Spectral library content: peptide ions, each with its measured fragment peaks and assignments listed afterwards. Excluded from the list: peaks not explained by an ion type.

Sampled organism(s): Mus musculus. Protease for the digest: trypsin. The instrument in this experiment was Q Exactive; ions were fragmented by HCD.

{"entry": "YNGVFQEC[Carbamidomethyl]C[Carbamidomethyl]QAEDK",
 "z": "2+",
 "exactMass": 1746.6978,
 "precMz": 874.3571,
 "ions": [[1470.591, 17.0, "y(12)+"], [1314.503, 87.5, "y(10)+"], [1167.435, 26.8, "y(9)+"], [1150.411, 28.6, "y(9)-NH3+"], [1039.378, 53.4, "y(8)+"], [1021.362, 9.2, "y(8)-H2O+"], [910.336, 42.0, "y(7)+"], [750.309, 19.5, "y(6)+"], [590.276, 10.5, "y(5)+"], [462.217, 23.8, "y(4)+"], [449.125, 8.5, "int. C[Carbamidomethyl]C[Carbamidomethyl]Q"], [391.182, 12.3, "y(3)+"], [373.170, 9.3, "y(3)-H2O+"], [335.134, 100.0, "b(3)+"], [317.123, 16.4, "b(3)-H2O+"], [289.095, 10.2, "int. C[Carbamidomethyl]Q"], [278.112, 49.6, "b(2)+"], [276.133, 15.0, "int. FQ"], [271.139, 18.7, "int. NGV"], [262.139, 20.6, "y(2)+"], [261.086, 11.8, "b(2)-NH3+"], [172.071, 10.7, "int. NG"], [147.112, 11.9, "y(1)+"], [136.075, 74.4, "Imm-Y"], [130.086, 10.2, "y(1)-NH3+"], [129.102, 15.4, "y(1)-H2O+"], [120.080, 29.9, "Imm-F"]]}
Confidence in the match: 0.99